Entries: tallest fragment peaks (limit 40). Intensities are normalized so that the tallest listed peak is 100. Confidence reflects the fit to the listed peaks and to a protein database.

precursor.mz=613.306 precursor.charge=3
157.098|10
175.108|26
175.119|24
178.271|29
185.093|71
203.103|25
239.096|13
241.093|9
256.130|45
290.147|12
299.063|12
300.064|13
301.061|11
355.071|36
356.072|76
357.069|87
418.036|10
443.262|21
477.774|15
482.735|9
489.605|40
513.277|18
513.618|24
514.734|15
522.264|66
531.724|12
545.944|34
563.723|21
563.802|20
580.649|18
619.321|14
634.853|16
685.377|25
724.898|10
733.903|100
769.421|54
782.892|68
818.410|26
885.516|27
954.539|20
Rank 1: TTAPTEGKS[+79.9663]PLKKEDR
P(correct): 99%
Competing matches: none
PTMs: phosphorylation on S9
Formula: C74H129N22O30P
Calculated monoisotopic mass: 1836.8983 Da
Backbone bonds with an ion: 6 of 15
Observed mass: 1836.896 Da
Order taken from the database: P4-E6, G7-S9, P10-E14
Labelled peaks:
ion	m/z
a2	175.108
y1	175.119
b2-18	185.093
b2	203.103
b3-18	256.130
y2	290.147
y7^2	443.262
y8-98^2	477.774
y13^3	522.264
y14^3	545.944
precursor-98^3	580.649
y10^2	619.321
y11-98^2	634.853
y12-98^2	685.377
y13-98^2	733.903
y14-98^2	769.421
y13^2	782.892
y14^2	818.410
y7	885.516
y8-98	954.539

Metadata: Species listed for the study: Saccharomyces cerevisiae and Homo sapiens. Sample conditions: extract: phosphopeptides (Fe(III)-IMAC enrichment). MS used: Orbitrap Fusion Lumos.